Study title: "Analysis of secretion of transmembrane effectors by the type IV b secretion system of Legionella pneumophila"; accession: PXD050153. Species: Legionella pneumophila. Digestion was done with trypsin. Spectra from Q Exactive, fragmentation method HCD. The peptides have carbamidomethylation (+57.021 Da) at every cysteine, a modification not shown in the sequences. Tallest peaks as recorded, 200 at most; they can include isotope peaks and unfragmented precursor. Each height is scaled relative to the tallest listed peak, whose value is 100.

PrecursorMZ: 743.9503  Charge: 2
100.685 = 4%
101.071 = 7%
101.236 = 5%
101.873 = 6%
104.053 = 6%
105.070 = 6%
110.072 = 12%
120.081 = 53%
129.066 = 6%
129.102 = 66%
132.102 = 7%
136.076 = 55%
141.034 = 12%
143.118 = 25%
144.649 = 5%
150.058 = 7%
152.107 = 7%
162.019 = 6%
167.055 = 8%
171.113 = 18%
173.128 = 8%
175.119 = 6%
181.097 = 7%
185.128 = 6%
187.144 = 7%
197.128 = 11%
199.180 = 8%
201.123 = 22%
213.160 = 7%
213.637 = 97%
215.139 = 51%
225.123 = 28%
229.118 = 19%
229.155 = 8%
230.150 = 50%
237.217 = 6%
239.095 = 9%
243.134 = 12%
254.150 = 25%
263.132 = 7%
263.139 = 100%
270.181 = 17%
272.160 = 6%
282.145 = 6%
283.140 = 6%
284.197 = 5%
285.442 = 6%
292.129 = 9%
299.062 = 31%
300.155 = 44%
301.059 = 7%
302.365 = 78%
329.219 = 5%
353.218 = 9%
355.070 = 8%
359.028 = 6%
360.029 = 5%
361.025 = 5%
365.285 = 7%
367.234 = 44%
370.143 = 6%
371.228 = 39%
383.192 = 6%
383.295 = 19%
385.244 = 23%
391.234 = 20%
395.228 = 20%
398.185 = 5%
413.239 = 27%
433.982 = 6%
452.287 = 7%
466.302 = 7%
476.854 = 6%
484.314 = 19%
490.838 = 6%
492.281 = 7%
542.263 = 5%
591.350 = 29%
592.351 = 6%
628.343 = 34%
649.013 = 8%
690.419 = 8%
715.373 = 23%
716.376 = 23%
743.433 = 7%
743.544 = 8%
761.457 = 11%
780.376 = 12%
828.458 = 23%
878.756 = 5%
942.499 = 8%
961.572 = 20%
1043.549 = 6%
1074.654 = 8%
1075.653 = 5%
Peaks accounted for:
263.139,y2
120.081,imm. F
215.139,a2
300.155,b3
371.228,internal TVAV
591.350,y5
225.123,b2-18
413.239,b4
385.244,a4
391.234,y3
961.572,y9
395.228,b4-18
270.181,internal VAV
243.134,b2
761.457,y7
690.419,y6
1074.654,y10
492.281,y4
282.145,b3-18
592.351,y5 M+1
272.160,a3
1075.653,y10 M+1
329.219,internal VTK
284.197,internal LGI
Peptide matches:
1. ELGILTVAVVTKPF [99%]
Mods: none
Elemental formula: C71H119N15O19
Calculated mass: 1485.8807 Da
Mass error: +3.6 ppm
Matched intensity: 35%
Cleavages seen: 10 of 13
From protein: Cell division protein FtsZ (ftsZ, A0A2S6EV62)
Species: Legionella pneumophila
Observed mass: 1485.886 Da